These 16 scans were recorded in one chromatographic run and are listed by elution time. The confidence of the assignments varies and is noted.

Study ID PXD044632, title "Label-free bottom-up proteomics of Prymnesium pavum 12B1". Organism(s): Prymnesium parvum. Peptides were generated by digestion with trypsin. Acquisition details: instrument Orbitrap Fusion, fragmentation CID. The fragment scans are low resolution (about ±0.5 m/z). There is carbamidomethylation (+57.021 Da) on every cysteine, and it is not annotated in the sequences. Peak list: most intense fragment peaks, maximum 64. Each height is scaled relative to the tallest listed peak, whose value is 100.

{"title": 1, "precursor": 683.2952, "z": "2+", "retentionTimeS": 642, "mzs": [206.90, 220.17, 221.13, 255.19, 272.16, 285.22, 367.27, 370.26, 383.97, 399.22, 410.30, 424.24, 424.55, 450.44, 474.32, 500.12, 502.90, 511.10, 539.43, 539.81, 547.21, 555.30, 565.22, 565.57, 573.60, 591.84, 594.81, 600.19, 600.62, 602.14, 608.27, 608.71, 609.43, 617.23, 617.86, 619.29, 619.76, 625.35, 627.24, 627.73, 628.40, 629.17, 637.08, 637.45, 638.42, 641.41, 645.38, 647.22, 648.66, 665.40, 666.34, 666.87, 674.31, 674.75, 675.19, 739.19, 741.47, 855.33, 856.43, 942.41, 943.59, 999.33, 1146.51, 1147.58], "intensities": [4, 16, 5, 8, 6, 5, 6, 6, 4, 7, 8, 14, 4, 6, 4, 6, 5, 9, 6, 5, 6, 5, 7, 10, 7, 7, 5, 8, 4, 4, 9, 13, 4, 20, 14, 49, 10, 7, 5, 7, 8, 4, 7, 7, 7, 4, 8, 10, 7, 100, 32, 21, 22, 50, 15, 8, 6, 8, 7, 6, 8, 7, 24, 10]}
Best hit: RQNNNNNSGFSGG
Estimated confidence: 99%
Chemical formula: C52H80N22O22 | Bond coverage: 9 of 12 | Source protein: Phospholipid scramblase (AB1Y20_020854, A0AB34JYF3) | Species: Prymnesium parvum | Observed mass: 1364.576 Da
Assignments:
220.17  y3
285.22  b2
367.27  y4
399.22  b3
424.24  y5
511.10  y6
608.27  y7-NH3 or b11-H2O 2+
617.23  b11 2+
625.35  y7
627.24  b5
674.75  precursor-H2O 2+
739.19  y8
741.47  b6
855.33  b7
942.41  b8
999.33  b9
1146.51  b10
1147.58  b10 iso1

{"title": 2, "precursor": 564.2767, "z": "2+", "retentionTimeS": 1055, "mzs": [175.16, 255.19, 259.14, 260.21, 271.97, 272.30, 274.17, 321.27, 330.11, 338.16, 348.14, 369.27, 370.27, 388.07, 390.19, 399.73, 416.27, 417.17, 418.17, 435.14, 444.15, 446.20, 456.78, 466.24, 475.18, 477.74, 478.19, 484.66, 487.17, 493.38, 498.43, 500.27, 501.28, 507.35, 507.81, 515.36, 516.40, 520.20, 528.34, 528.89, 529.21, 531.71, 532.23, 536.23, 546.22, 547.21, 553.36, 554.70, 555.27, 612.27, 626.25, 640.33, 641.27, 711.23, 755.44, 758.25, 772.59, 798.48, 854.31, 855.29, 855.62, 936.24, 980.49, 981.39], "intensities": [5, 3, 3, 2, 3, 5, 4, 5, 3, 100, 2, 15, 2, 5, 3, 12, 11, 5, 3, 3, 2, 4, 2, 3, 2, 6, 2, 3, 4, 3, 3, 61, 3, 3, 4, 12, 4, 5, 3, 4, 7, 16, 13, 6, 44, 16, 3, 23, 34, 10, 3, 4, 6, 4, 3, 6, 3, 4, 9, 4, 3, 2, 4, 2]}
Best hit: TAAGAEAGEPPR via the M+1 peak
Estimated confidence: 99%
Chemical formula: C46H75N15O18 | Bond coverage: 6 of 11 | Source protein: Poly A polymerase head domain-containing protein (AB1Y20_015964, A0AB34K2J7) | Species: Prymnesium parvum | Observed mass: 1126.539 Da (M+1 peak)
Assignments:
175.16  y1
255.19  y2-NH3
272.30  y2
369.27  y3
370.27  y3 iso1
498.43  y4
554.70  precursor-H2O 2+
626.25  y6
755.44  y7
758.25  b9

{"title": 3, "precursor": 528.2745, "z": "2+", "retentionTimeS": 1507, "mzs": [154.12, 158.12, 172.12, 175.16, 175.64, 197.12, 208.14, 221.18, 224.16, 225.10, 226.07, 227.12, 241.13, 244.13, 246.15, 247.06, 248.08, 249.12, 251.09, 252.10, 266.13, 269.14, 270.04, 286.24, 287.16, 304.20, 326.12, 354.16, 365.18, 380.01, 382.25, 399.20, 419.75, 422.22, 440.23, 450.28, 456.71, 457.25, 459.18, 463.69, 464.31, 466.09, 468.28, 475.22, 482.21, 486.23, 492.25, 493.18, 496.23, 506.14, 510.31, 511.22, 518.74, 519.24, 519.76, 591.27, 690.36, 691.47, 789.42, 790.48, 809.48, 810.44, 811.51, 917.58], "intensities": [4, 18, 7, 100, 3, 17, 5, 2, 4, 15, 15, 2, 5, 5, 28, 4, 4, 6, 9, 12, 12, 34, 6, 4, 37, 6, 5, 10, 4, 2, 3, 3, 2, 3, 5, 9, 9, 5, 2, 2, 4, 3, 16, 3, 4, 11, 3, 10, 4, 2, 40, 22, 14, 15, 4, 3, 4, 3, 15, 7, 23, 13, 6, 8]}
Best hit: HQVVVMDAR via the M+1 peak
Estimated confidence: 99%
Chemical formula: C44H75N15O13S | Bond coverage: 7 of 8 | Source protein: Uncharacterized protein (AB1Y20_010715, A0AB34ISY0) | Species: Prymnesium parvum | Observed mass: 1054.534 Da (M+1 peak)
Assignments:
158.12  y1-NH3
175.16  y1
246.15  y2
249.12  b2-NH3
266.13  b2
287.16  y5-H2O 2+
365.18  b3
450.28  y8-H2O 2+
464.31  b4
475.22  y4-NH3
492.25  y4
518.74  precursor-H2O 2+
591.27  y5
690.36  y6
789.42  y7
790.48  y7 iso1
809.48  b7
810.44  b7 iso1
917.58  y8

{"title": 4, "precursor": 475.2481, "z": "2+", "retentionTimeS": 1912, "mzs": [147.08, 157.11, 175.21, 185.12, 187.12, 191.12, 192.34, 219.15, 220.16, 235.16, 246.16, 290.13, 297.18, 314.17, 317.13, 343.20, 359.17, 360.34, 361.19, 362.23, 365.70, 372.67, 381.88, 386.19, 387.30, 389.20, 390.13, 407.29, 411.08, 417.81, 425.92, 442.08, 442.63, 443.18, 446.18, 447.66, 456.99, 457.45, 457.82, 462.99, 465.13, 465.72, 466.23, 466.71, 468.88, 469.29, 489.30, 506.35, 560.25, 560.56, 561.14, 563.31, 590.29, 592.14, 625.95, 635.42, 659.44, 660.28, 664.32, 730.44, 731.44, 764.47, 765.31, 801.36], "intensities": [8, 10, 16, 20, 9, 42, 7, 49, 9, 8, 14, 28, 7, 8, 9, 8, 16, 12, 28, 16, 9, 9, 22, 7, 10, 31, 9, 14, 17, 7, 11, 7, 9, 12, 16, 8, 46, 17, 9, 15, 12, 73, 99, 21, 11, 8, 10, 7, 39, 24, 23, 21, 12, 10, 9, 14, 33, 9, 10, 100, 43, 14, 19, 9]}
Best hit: FAAVNEAAR via the M+1 peak
Estimated confidence: 99%
Chemical formula: C41H65N13O13 | Bond coverage: 8 of 8 | Source protein: TLC domain-containing protein (AB1Y20_000816, A0AB34K988) | Species: Prymnesium parvum | Observed mass: 948.482 Da (M+1 peak)
Assignments:
157.11  y1-H2O
175.21  y1
191.12  a2
219.15  b2
246.16  y2
290.13  b3
317.13  y3
389.20  b4
390.13  b4 iso1
446.18  y4
466.23  precursor-H2O 2+
560.25  y5
659.44  y6
660.28  y6 iso1
730.44  y7
731.44  y7 iso1
801.36  y8

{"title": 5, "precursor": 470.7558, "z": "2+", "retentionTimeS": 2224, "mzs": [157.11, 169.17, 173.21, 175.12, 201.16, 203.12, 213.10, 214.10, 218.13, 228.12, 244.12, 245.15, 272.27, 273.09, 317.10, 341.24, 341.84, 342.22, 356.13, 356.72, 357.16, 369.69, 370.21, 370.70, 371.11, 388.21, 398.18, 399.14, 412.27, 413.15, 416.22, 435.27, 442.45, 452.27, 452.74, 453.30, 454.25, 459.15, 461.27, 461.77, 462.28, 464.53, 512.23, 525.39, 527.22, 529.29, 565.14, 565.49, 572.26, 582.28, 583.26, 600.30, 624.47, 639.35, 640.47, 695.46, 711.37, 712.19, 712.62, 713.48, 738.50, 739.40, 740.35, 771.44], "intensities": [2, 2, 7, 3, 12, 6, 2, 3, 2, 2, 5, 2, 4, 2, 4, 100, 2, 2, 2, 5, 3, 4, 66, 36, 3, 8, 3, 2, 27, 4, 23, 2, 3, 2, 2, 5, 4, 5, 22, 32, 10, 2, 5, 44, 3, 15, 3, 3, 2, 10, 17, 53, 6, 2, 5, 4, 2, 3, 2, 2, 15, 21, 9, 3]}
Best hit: SDNVLAPPK
Estimated confidence: 99%
Chemical formula: C41H69N11O14 | Bond coverage: 6 of 8 | Source protein: Cytochrome c domain-containing protein (AB1Y20_002227, A0AB34J8C5) | Species: Prymnesium parvum | Observed mass: 939.497 Da
Assignments:
175.12  a2
203.12  b2
244.12  y2
317.10  b3
341.24  y3
370.21  y7 2+
388.21  a4
398.18  b4-H2O
412.27  y4
413.15  y4 iso1
416.22  b4
461.77  precursor-H2O 2+
512.23  b5-NH3
525.39  y5
529.29  b5
582.28  b6-H2O
583.26  b6-NH3
600.30  b6
624.47  y6
738.50  y7

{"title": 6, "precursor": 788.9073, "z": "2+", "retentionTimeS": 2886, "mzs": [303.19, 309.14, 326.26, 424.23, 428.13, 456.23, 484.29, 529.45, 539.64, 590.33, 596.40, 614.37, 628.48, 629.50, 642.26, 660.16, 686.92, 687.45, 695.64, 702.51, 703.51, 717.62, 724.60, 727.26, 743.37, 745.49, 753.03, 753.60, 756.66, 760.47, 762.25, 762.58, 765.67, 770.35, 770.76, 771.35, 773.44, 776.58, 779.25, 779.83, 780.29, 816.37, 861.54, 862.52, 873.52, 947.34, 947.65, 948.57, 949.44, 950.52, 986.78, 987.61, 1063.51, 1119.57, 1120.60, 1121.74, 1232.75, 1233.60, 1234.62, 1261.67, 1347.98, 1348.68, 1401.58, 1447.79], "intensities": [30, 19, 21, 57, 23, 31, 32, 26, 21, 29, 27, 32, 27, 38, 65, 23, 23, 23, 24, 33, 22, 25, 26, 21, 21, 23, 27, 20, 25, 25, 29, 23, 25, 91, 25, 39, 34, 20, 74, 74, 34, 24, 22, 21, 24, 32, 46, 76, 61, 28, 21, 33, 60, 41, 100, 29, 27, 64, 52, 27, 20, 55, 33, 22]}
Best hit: KVDLGDSSALSQ[+0.9840]AQR via the M+1 peak
Estimated confidence: 60%
Lower-ranked matches: KVDLGDSSALSQAQ[+0.9840]R via the M+1 peak [25%]
Source protein: RNA helicase (AB1Y20_010752, A0AB34IPE3) | Species: Prymnesium parvum | Observed mass: 1575.800 Da (M+1 peak)
Assignments (top candidate):
303.19  y2
326.26  b3-NH3
456.23  b4
590.33  y5
628.48  b6
724.60  y14 2+
779.25  precursor-H2O 2+
861.54  y8
873.52  b9
948.57  y9
1063.51  y10
1120.60  y11
1121.74  y11 iso1
1233.60  y12
1234.62  y12 iso1
1348.68  y13
1401.58  b14
1447.79  y14

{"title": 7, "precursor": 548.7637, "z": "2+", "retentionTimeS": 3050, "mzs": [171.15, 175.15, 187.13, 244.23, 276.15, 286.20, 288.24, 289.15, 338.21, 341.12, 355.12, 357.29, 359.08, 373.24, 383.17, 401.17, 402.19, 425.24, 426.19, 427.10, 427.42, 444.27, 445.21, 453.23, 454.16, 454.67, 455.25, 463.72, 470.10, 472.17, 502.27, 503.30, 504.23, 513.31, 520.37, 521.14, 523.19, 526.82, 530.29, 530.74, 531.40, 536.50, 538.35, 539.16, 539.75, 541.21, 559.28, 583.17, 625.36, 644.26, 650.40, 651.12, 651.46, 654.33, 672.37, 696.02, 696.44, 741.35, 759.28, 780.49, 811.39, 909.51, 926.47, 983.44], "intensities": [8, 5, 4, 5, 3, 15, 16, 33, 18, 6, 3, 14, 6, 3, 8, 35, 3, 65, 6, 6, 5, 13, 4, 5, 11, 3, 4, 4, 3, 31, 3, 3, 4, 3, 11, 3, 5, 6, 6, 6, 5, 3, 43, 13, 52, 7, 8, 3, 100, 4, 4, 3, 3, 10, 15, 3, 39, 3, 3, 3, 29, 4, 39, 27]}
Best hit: LGDDASLSYR
Estimated confidence: 99%
Chemical formula: C46H73N13O18 | Bond coverage: 9 of 9 | Source protein: Uncharacterized protein (AB1Y20_012059, A0AB34IME0) | Species: Prymnesium parvum | Observed mass: 1095.513 Da
Assignments:
171.15  b2
175.15  y1
286.20  b3
338.21  y2
373.24  a4
383.17  b4-H2O
401.17  b4
402.19  b4 iso1
425.24  y3
426.19  y3 iso1
444.27  a5
454.16  b5-H2O
463.72  y8 2+
472.17  b5
520.37  y4-H2O
538.35  y4
539.16  y4 iso1
539.75  precursor-H2O 2+
541.21  b6-H2O
559.28  b6
625.36  y5
654.33  b7-H2O
672.37  b7
696.44  y6
741.35  b8-H2O
811.39  y7
909.51  y8-NH3
926.47  y8
983.44  y9

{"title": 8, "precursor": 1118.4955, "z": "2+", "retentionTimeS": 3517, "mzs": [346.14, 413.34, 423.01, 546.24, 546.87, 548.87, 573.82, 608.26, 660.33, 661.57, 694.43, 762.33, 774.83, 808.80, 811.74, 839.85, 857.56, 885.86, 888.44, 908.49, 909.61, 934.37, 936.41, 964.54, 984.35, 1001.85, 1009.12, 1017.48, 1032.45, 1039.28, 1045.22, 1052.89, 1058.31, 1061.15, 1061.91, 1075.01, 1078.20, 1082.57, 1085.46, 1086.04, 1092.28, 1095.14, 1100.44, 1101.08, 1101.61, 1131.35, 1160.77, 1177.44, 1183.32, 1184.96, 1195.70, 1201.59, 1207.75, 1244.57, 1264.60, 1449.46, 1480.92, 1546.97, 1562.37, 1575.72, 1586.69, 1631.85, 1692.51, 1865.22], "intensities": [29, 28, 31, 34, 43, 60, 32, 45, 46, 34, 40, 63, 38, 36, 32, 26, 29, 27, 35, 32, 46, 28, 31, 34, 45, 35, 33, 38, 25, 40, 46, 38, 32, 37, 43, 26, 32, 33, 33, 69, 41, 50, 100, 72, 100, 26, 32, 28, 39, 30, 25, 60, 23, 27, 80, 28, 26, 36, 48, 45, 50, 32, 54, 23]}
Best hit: HAATYEIM[+15.9949]TPESVGADQADGR via the M+1 peak
Estimated confidence: 75%
Observed mass: 2234.976 Da (M+1 peak)
Assignments:
546.24  y5
888.44  y9
909.61  b17 2+
1131.35  b10
1201.59  y12
1449.46  y14

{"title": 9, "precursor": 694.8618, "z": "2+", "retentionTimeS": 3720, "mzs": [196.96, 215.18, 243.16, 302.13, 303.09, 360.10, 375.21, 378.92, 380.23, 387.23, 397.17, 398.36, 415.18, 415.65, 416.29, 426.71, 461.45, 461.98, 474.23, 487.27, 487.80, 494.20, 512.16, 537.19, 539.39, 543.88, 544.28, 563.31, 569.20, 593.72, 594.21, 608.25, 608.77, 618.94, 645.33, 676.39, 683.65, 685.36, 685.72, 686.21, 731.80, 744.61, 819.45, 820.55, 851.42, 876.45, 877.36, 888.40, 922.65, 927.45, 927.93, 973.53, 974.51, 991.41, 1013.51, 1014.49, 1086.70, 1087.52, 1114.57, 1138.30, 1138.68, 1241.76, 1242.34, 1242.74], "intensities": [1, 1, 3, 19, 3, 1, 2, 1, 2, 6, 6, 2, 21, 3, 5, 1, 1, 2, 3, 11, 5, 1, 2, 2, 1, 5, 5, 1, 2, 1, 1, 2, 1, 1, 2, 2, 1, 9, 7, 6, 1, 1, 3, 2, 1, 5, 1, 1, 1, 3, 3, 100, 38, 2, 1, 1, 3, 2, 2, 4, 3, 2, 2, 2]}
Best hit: TAELPGPGGAYQVK via the M+1 peak
Estimated confidence: 99%
Chemical formula: C62H98N16O20 | Bond coverage: 6 of 13 | Source protein: DUF4200 domain-containing protein (AB1Y20_016760, A0AB34I8U0) | Species: Prymnesium parvum | Observed mass: 1387.709 Da (M+1 peak)
Assignments:
302.13  b3
387.23  a4
397.17  b4-H2O
398.36  b4-H2O iso1
415.18  b4
487.27  y10 2+
543.88  y11 2+
569.20  b6
685.36  precursor-H2O 2+
819.45  y8
820.55  y8 iso1
851.42  b10
876.45  y9
877.36  y9 iso1
973.53  y10
974.51  y10 iso1
1086.70  y11
1087.52  y11 iso1
1114.57  a12
1241.76  b13

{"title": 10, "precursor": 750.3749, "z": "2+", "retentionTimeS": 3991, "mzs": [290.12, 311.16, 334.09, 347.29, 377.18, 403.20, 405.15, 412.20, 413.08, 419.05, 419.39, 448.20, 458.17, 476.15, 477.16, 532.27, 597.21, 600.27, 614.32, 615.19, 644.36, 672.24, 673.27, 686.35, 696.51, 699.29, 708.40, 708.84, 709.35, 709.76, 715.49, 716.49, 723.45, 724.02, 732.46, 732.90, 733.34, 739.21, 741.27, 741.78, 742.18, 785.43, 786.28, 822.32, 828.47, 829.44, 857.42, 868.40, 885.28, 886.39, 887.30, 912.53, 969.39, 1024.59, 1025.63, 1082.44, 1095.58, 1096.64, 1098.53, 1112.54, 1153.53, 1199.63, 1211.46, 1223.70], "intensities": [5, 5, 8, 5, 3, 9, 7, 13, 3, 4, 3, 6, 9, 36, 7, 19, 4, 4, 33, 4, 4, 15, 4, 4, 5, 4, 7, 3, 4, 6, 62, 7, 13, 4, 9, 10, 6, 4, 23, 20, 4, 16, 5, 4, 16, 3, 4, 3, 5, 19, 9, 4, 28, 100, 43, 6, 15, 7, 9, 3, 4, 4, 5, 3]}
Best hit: M[+15.9949]EGAAPVLTPDNLR
Estimated confidence: 99%
Chemical formula: C63H106N18O22S | Bond coverage: 8 of 13 | Observed mass: 1498.735 Da
Assignments:
334.09  b3
377.18  a4
405.15  b4
448.20  a5
458.17  b5-H2O
476.15  b5
477.16  b5 iso1
597.21  y5-NH3
614.32  y5
615.19  y5 iso1
672.24  b7
673.27  b7 iso1
715.49  y6
716.49  y6 iso1
741.27  precursor-H2O 2+
785.43  b8
786.28  b8 iso1
828.47  y7
829.44  y7 iso1
868.40  b9-H2O
886.39  b9
887.30  b9 iso1
1024.59  y9
1025.63  y9 iso1
1095.58  y10
1096.64  y10 iso1
1098.53  b11
1223.70  y12

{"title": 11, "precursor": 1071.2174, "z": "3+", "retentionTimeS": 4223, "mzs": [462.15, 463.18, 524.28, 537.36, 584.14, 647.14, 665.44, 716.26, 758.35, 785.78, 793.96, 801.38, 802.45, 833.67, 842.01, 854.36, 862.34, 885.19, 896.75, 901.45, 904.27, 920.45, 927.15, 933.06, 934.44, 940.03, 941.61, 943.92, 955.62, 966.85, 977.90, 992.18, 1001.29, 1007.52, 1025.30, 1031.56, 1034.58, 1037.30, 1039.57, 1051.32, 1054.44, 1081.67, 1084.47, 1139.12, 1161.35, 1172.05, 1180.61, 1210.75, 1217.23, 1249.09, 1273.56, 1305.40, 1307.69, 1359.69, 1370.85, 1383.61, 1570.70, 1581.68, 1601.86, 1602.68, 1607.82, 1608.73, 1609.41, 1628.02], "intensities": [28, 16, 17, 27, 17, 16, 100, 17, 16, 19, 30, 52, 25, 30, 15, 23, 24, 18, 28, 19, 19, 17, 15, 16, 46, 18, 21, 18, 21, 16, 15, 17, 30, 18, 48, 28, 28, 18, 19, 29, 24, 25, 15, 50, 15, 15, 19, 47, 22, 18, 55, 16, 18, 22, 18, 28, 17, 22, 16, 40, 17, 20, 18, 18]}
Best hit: TANLALQTGLARPHDADASSGTQTPAPPPGIGK via the M+1 peak
Estimated confidence: 90%
Chemical formula: C137H224N42O47 | Bond coverage: 5 of 32 | Source protein: SURP motif domain-containing protein (AB1Y20_019295, A0AB34JRE1) | Species: Prymnesium parvum | Observed mass: 3210.630 Da (M+1 peak)
Assignments:
665.44  y7
833.67  y9
934.44  y10
955.62  a10
992.18  y21-H2O 2+
1001.29  y21 2+
1054.44  b11
1139.12  b23 2+
1180.61  b24-H2O 2+
1210.75  b12
1273.56  b26 2+
1307.69  y14 or b13
1370.85  y28 2+ or b28 2+

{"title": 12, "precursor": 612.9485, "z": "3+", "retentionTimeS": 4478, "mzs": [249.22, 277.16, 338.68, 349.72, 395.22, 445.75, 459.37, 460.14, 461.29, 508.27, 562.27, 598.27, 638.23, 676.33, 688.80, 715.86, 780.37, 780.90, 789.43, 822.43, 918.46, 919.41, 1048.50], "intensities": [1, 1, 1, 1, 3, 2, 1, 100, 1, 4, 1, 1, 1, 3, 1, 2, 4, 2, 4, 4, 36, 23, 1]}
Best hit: IYESMQKPAFM[+15.9949]FDGR via the M+1 peak
Estimated confidence: 55%
Observed mass: 1835.824 Da (M+1 peak)
Assignments:
277.16  b2
715.86  y12 2+
780.37  y13 2+
822.43  b14-H2O 2+
1048.50  b9

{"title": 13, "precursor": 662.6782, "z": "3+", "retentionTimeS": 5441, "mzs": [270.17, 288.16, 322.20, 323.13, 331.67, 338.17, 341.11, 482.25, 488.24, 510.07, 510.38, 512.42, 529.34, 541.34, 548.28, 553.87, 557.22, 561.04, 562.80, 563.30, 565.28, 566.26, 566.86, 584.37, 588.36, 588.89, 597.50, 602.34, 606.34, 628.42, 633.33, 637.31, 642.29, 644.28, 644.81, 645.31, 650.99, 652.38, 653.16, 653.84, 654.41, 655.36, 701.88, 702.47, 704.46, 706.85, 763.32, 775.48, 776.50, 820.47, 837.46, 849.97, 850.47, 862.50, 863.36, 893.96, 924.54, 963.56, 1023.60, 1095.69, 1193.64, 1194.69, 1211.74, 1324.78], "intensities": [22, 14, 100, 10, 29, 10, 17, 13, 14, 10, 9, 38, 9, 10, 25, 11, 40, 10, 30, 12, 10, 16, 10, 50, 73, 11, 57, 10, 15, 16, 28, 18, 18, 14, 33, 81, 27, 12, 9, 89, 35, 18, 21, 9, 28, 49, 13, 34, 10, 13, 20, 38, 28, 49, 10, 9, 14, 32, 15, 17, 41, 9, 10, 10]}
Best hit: SSLPAQAPTAVTSLPNEFR
Estimated confidence: 99%
Chemical formula: C87H140N24O29 | Bond coverage: 9 of 18 | Source protein: Mitochondrial-processing peptidase subunit beta (AB1Y20_022992, A0AB34JEX8) | Species: Prymnesium parvum | Observed mass: 1985.013 Da
Assignments:
270.17  b3-H2O
288.16  b3
322.20  y2
331.67  y5 2+
512.42  b11 2+
548.28  y4-NH3
553.87  b12-H2O 2+
562.80  b12 2+
565.28  y4
566.26  b6-H2O
584.37  b6
597.50  b13-H2O 2+
606.34  b13 2+
637.31  b7-H2O
645.31  y5-NH3
653.84  b14-H2O 2+
701.88  y13 2+
775.48  y6
776.50  y6 iso1
849.97  y16 2+
862.50  y7
863.36  y7 iso1
924.54  b10
963.56  y8
1023.60  b11
1193.64  b13-H2O
1194.69  b13-H2O iso1
1211.74  b13
1324.78  b14

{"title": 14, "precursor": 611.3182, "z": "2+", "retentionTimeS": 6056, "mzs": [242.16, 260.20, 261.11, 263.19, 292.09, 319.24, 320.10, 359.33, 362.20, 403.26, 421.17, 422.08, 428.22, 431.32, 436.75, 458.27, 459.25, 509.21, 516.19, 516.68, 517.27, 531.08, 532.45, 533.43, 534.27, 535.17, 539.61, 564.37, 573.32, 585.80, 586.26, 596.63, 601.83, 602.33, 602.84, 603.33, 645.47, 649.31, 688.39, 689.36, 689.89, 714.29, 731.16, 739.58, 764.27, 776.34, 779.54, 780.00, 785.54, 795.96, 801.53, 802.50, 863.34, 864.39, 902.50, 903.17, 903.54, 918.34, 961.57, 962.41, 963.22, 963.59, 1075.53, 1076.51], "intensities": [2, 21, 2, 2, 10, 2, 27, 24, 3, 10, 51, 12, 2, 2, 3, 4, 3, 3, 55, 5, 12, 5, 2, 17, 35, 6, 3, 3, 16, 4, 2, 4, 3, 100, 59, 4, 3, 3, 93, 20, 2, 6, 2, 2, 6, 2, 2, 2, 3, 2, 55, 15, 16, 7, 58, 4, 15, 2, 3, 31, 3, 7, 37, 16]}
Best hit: [+27.9949]-GAYTIDDVVLK
Estimated confidence: 90%
Chemical formula: C55H88N12O19 | Bond coverage: 9 of 10 | Source protein: H(+)-transporting two-sector ATPase (AB1Y20_014614, A0AB34IDL3) | Species: Prymnesium parvum | Observed mass: 1220.622 Da
Assignments:
242.16  y2-H2O
260.20  y2
292.09  a3
320.10  b3
359.33  y3
403.26  b4-H2O
421.17  b4
422.08  b4 iso1
458.27  y4
516.19  b5-H2O
533.43  y9 2+
534.27  b5
535.17  b5 iso1
573.32  y5
602.33  precursor-H2O 2+
649.31  b6
688.39  y6
689.36  y6 iso1
764.27  b7
801.53  y7
802.50  y7 iso1
863.34  b8
864.39  b8 iso1
902.50  y8
962.41  b9
963.22  b9 iso1
1075.53  b10
1076.51  b10 iso1

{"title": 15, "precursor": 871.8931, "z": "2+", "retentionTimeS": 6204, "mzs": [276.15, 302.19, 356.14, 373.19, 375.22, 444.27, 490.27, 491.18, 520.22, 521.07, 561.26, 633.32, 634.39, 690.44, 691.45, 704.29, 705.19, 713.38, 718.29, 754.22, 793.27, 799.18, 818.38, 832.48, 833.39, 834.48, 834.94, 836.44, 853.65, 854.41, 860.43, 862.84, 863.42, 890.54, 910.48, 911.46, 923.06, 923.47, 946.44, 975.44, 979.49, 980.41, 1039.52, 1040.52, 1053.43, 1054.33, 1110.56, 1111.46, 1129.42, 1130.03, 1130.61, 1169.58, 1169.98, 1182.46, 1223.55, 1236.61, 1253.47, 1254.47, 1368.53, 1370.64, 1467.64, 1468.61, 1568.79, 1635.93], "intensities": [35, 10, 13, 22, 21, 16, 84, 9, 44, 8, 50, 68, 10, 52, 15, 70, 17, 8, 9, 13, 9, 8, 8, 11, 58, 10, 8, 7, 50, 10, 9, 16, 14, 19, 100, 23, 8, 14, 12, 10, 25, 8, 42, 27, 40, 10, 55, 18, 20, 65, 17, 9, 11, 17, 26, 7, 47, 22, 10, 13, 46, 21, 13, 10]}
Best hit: [+27.9949]-SEGAFLAEGYEADVTR
Estimated confidence: 90%
Chemical formula: C75H111N19O29 | Bond coverage: 13 of 15 | Source protein: Uncharacterized protein (AB1Y20_013387, A0AB34IGJ4) | Species: Prymnesium parvum | Observed mass: 1741.772 Da
Assignments:
276.15  y2
302.19  b3
356.14  b4-NH3
373.19  b4
375.22  y3
490.27  y4
491.18  y4 iso1
520.22  b5
521.07  b5 iso1
561.26  y5
633.32  b6
634.39  b6 iso1
690.44  y6
691.45  y6 iso1
704.29  b7
705.19  b7 iso1
833.39  b8
834.48  b8 iso1
836.44  y7-NH3
862.84  precursor-H2O 2+
890.54  b9
910.48  y8
911.46  y8 iso1
1039.52  y9
1040.52  y9 iso1
1053.43  b10
1054.33  b10 iso1
1110.56  y10
1111.46  y10 iso1
1182.46  b11
1223.55  y11
1236.61  b12-NH3
1253.47  b12
1254.47  b12 iso1
1368.53  b13
1370.64  y12
1467.64  b14
1468.61  b14 iso1
1568.79  b15

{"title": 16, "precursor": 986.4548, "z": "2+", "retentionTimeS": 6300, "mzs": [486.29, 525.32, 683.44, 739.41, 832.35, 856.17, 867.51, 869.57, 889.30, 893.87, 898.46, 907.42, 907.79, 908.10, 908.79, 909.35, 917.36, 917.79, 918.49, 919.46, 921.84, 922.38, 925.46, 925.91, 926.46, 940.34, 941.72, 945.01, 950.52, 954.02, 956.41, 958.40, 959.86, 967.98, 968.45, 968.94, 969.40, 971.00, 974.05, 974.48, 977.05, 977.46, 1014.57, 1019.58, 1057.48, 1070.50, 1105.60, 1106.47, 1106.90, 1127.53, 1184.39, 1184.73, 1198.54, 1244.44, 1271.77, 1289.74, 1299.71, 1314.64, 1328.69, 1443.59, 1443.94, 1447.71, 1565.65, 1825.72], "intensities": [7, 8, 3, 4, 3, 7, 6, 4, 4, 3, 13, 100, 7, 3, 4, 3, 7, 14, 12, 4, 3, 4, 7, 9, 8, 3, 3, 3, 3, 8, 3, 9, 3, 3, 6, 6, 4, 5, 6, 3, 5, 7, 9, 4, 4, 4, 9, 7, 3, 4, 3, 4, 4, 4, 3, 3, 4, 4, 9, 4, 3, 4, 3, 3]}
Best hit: ASPGSEN[+0.9840]GSGLFQTICAFK
Estimated confidence: 95%
Chemical formula: C85H130N22O30S | Bond coverage: 9 of 18 | Observed mass: 1970.895 Da
Assignments:
525.32  y4
683.44  b8-H2O
739.41  y6
867.51  y7
898.46  y17-H2O 2+
907.42  y17 2+
958.40  b11
977.46  precursor-H2O 2+
1014.57  y8
1105.60  b12
1106.47  b12 iso1
1184.73  y10
1271.77  y11
1328.69  y12
1447.71  b15
1825.72  b18